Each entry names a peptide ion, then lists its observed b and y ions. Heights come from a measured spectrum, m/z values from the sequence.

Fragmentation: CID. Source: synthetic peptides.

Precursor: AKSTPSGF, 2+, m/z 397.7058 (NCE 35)
[
	166.086 / 180 "y1"
	200.139 / 240 "b2"
	223.108 / 140 "y2"
	287.171 / 40 "b3"
	310.140 / 50 "y3"
	315.166 / 20 "b7^2"
	388.219 / 999 "b4"
	407.193 / 729 "y4"
	485.272 / 30 "b5"
	508.240 / 70 "y5"
	572.304 / 150 "b6"
	595.272 / 330 "y6"
	629.325 / 220 "b7"
	723.367 / 20 "y7"
]

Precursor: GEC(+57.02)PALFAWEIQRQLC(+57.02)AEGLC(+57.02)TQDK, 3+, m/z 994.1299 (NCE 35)
[
	347.102 / 40 "b3"
	491.246 / 20 "y4"
	628.276 / 40 "b6"
	651.277 / 40 "y5"
	764.361 / 30 "y6"
	775.344 / 40 "b7"
	779.877 / 10 "b13^2"
	789.872 / 70 "y13^2"
	821.382 / 90 "y7"
	843.906 / 30 "b14^2"
	846.381 / 50 "b8"
	853.901 / 40 "y14^2"
	900.448 / 90 "b15^2"
	910.443 / 70 "y15^2"
	950.425 / 70 "y8"
	974.964 / 60 "y16^2"
	980.464 / 30 "b16^2"
	1015.982 / 20 "b17^2"
	1021.462 / 60 "y9"
	1032.461 / 20 "b9"
	1068.004 / 160 "y17^2"
	1080.504 / 70 "b18^2"
	1103.523 / 230 "y18^2"
	1109.014 / 20 "b19^2"
	1161.503 / 20 "b10"
	1165.556 / 60 "b20^2"
	1177.057 / 400 "y19^2"
	1181.493 / 150 "y10"
	1233.599 / 120 "y20^2"
	1245.572 / 70 "b21^2"
	1269.117 / 60 "y21^2"
	1274.587 / 10 "b11"
	1294.577 / 30 "y11"
	1296.096 / 20 "b22^2"
	1317.644 / 999 "y22^2"
	1397.659 / 100 "y23^2"
	1402.646 / 20 "b12"
	1417.638 / 30 "b24^2"
	1422.635 / 10 "y12"
]

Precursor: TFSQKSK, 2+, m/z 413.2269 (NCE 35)
[
	147.113 / 14 "y1"
	234.145 / 72 "y2"
	249.123 / 275 "b2"
	296.658 / 14 "b5^2"
	336.155 / 203 "b3"
	362.703 / 130 "y6^2"
	490.298 / 101 "y4"
	577.330 / 999 "y5"
	592.309 / 29 "b5"
	679.341 / 29 "b6"
	724.399 / 43 "y6"
]

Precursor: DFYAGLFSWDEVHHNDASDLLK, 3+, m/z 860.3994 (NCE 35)
[
	260.197 / 31 "y2"
	263.103 / 31 "b2"
	373.281 / 51 "y3"
	381.206 / 41 "y7^2"
	426.166 / 92 "b3"
	488.308 / 51 "y4"
	497.203 / 71 "b4"
	506.757 / 31 "y9^2"
	554.225 / 82 "b5"
	575.340 / 51 "y5"
	624.820 / 51 "y11^2"
	646.377 / 61 "y6"
	667.309 / 122 "b6"
	689.341 / 82 "y12^2"
	746.855 / 449 "y13^2"
	761.404 / 82 "y7"
	784.346 / 71 "b13^2"
	814.377 / 153 "b7"
	839.895 / 326 "y14^2"
	852.876 / 10 "b14^2"
	875.447 / 61 "y8"
	883.411 / 408 "y15^2"
	901.409 / 41 "b8"
	909.897 / 31 "b15^2"
	956.945 / 642 "y16^2"
	967.411 / 41 "b16^2"
	1002.929 / 51 "b17^2"
	1012.506 / 61 "y9"
	1013.487 / 285 "y17^2"
	1041.998 / 999 "y18^2"
	1046.445 / 41 "b18^2"
	1077.516 / 846 "y19^2"
	1087.488 / 61 "b9"
	1103.959 / 92 "b19^2"
	1149.565 / 51 "y10"
	1159.048 / 550 "y20^2"
	1160.501 / 153 "b20^2"
	1202.515 / 41 "b10"
	1217.043 / 92 "b21^2"
	1232.582 / 41 "y21^2"
	1248.633 / 41 "y11"
	1331.558 / 10 "b11"
	1377.676 / 41 "y12"
	1430.626 / 20 "b12"
	1492.703 / 31 "y13"
]

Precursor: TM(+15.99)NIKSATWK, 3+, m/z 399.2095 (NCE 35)
[
	147.113 / 56 "y1"
	167.100 / 101 "y2^2"
	249.090 / 135 "b2"
	253.142 / 22 "y4^2"
	296.658 / 123 "y5^2"
	302.660 / 135 "b5^2"
	333.192 / 67 "y2"
	346.176 / 56 "b6^2"
	360.706 / 292 "y6^2"
	363.133 / 157 "b3"
	381.694 / 180 "b7^2"
	417.248 / 112 "y7^2"
	432.218 / 22 "b8^2"
	434.240 / 303 "y3"
	474.269 / 999 "y8^2"
	476.217 / 359 "b4"
	505.277 / 191 "y4"
	525.258 / 56 "b9^2"
	547.787 / 696 "y9^2"
	592.309 / 662 "y5"
	604.312 / 67 "b5"
	720.404 / 56 "y6"
	762.381 / 11 "b7"
	863.429 / 22 "b8"
]

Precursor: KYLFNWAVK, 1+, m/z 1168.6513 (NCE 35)
[
	503.298 / 50 "y4"
	552.318 / 40 "b4"
	617.341 / 100 "y5"
	666.361 / 40 "b5"
	764.409 / 140 "y6"
	852.440 / 290 "b6"
	877.493 / 150 "y7"
	923.477 / 380 "b7"
	1022.546 / 999 "b8"
	1040.556 / 420 "y8"
]

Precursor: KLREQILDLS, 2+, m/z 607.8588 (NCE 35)
[
	219.134 / 20 "y2"
	384.740 / 40 "b6^2"
	398.287 / 20 "b3"
	441.282 / 160 "b7^2"
	447.245 / 10 "y4"
	498.795 / 999 "b8^2"
	527.330 / 30 "b4"
	555.338 / 819 "b9^2"
	655.389 / 30 "b5"
	768.473 / 110 "b6"
	881.557 / 110 "b7"
	973.531 / 20 "y8"
	996.584 / 110 "b8"
	1086.615 / 30 "y9"
]

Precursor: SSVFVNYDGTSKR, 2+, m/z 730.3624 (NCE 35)
[
	274.140 / 70 "b3"
	303.214 / 20 "y2"
	390.246 / 50 "y3"
	421.208 / 100 "b4"
	470.728 / 110 "y8^2"
	491.294 / 50 "y4"
	520.277 / 200 "b5"
	548.315 / 679 "y5"
	593.796 / 609 "y10^2"
	634.320 / 80 "b6"
	643.307 / 390 "b12^2"
	663.342 / 310 "y6"
	686.846 / 100 "y12^2"
	797.383 / 60 "b7"
	826.405 / 340 "y7"
	912.410 / 140 "b8"
	940.448 / 999 "y8"
	969.431 / 10 "b9"
	1039.517 / 460 "y9"
	1186.585 / 210 "y10"
	1285.654 / 50 "y11"
]

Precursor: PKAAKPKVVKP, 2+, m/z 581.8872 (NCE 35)
[
	226.155 / 330 "b2"
	244.166 / 240 "y2"
	297.192 / 160 "b3"
	368.229 / 220 "b4"
	398.276 / 70 "y7^2"
	410.774 / 30 "b8^2"
	433.795 / 40 "y8^2"
	442.302 / 30 "y4"
	460.308 / 200 "b9^2"
	469.313 / 340 "y9^2"
	496.324 / 30 "b5"
	524.355 / 480 "b10^2"
	533.361 / 200 "y10^2"
	570.397 / 350 "y5"
	593.377 / 20 "b6"
	721.472 / 20 "b7"
	795.545 / 959 "y7"
	866.582 / 250 "y8"
	919.609 / 999 "b9"
	937.619 / 629 "y9"
	1065.714 / 30 "y10"
]

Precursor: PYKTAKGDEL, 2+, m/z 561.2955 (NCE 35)
[
	261.145 / 390 "y2"
	367.190 / 10 "y7^2"
	373.713 / 40 "b7^2"
	389.218 / 210 "b3"
	431.227 / 250 "b8^2"
	433.193 / 30 "y4"
	490.266 / 110 "b4"
	495.748 / 689 "b9^2"
	512.769 / 260 "y9^2"
	561.303 / 40 "b5"
	632.325 / 240 "y6"
	689.398 / 150 "b6"
	733.373 / 829 "y7"
	746.420 / 50 "b7"
	861.468 / 999 "y8"
	990.489 / 20 "b9"
	1024.531 / 100 "y9"
]

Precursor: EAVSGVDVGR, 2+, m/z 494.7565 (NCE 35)
[
	201.087 / 110 "b2"
	232.140 / 340 "y2"
	300.155 / 100 "b3"
	331.209 / 150 "y3"
	345.182 / 110 "y7^2"
	387.187 / 90 "b4"
	394.717 / 270 "y8^2"
	430.235 / 40 "y9^2"
	444.209 / 30 "b5"
	446.236 / 999 "y4"
	543.277 / 60 "b6"
	545.304 / 160 "y5"
	602.326 / 420 "y6"
	658.304 / 30 "b7"
	689.358 / 569 "y7"
	757.373 / 30 "b8"
	788.426 / 120 "y8"
]

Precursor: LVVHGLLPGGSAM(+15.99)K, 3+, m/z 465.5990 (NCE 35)
[
	332.160 / 999 "y7^2"
	366.742 / 90 "b7^2"
	388.702 / 50 "y8^2"
	415.268 / 60 "b8^2"
	443.779 / 20 "b9^2"
	509.239 / 20 "y5"
	566.260 / 50 "y6"
	591.819 / 30 "y12^2"
	619.393 / 50 "b6"
	663.313 / 160 "y7"
	732.477 / 410 "b7"
]

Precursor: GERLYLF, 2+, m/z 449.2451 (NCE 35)
[
	166.086 / 749 "y1"
	187.071 / 10 "b2"
	279.170 / 230 "y2"
	343.172 / 80 "b3"
	356.213 / 50 "y5^2"
	366.706 / 250 "b6^2"
	420.734 / 140 "y6^2"
	442.234 / 30 "y3"
	456.257 / 50 "b4"
	555.318 / 70 "y4"
	619.320 / 240 "b5"
	711.419 / 20 "y5"
	732.404 / 999 "b6"
]

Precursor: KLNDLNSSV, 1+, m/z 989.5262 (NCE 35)
[
	356.229 / 160 "b3"
	471.256 / 749 "b4"
	584.340 / 529 "b5"
	634.304 / 20 "y6"
	698.383 / 420 "b6"
	748.347 / 130 "y7"
	785.415 / 549 "b7"
	861.431 / 140 "y8"
	872.447 / 999 "b8"
]